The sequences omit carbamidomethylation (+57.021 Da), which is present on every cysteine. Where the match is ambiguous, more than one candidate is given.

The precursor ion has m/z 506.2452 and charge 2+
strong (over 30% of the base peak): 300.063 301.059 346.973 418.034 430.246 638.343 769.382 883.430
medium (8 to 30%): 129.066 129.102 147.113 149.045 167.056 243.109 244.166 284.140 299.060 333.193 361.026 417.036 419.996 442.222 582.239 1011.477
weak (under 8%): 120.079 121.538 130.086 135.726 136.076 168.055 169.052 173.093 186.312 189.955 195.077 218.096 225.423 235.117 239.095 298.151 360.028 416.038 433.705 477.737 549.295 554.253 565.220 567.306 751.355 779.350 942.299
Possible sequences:
1) GANMAHPWK | 99%
Molecular formula: C45H66N14O11S
Theoretical neutral mass: 1010.4756 Da
Share of listed intensity explained: 40%
Bonds covered: 8 of 8
Cleavage: one end was not made by the enzyme
What each peak is: 129.066 (b2), 129.102 (y1-H2O), 130.086 (y1-NH3), 147.113 (y1), 243.109 (b3), 333.193 (y2), 430.246 (y3), 433.705 (y7-NH3^2), 442.222 (y7^2), 477.737 (y8^2), 549.295 (y4-H2O), 565.220 (b6-NH3), 567.306 (y4), 638.343 (y5), 769.382 (y6), 883.430 (y7)

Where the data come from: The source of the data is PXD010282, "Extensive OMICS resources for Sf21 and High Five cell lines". Organisms in this study: Spodoptera frugiperda and Trichoplusia ni. Recorded for this sample: strain: High Five; material: cells; extract: tryptic peptides, high pH reversed-phase prefractionated; method: MaxQuant Andromeda peak list, HCD FTMS. The proteins underwent trypsin digestion. Where isotope peaks gave a fragment's charge, it was converted to its singly charged m/z.